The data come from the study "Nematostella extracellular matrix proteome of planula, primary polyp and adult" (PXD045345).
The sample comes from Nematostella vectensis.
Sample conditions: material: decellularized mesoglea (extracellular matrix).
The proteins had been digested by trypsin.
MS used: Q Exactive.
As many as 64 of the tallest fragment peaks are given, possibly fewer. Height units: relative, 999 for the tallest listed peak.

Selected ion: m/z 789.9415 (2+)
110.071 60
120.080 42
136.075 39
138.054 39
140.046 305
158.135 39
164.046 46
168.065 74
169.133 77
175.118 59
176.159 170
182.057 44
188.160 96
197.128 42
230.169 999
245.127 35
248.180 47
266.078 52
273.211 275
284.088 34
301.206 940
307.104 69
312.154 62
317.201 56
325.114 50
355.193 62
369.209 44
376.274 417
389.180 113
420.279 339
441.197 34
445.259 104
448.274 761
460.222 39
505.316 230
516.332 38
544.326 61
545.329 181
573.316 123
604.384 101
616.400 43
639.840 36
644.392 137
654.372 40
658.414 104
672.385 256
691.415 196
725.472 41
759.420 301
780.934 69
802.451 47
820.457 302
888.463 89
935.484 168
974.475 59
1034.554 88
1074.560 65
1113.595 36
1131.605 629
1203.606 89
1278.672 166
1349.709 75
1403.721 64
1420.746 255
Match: [+229.1629]-AFPVDESVEK[+229.1629] [0.99]
Modifications: a TMT 6/10/11-plex tag on the N-terminus and a TMT 6/10/11-plex tag on K10; Precursor error: -1.4 ppm; Intensity explained: 72%; Bond coverage: 9 of 9; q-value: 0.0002; Order not shown by the fragments: none
Assigned peaks: 230.169 = whole tag, 301.206 = b1+, 448.274 = b2+, 1131.605 = y8+, 376.274 = y1+, 420.279 = a2+, 820.457 = y5+, 759.420 = b5+, 273.211 = a1+, 505.316 = y2+, 691.415 = y4+, 545.329 = b3+, 935.484 = y6+, 1278.672 = y9+, 644.392 = b4+, 604.384 = y3+, 888.463 = b6+, 1203.606 = b9+, 1034.554 = y7+, 169.133 = PV-CO internal, 780.934 = p-H2O++, 1074.560 = b8+, 312.154 = PVD internal, 802.451 = y5-H2O+, 616.400 = a4+, 120.080 = immonium F, 197.128 = PV internal, 639.840 = y9++, 1113.595 = y8-H2O+, 245.127 = FP internal, 441.197 = PVDE internal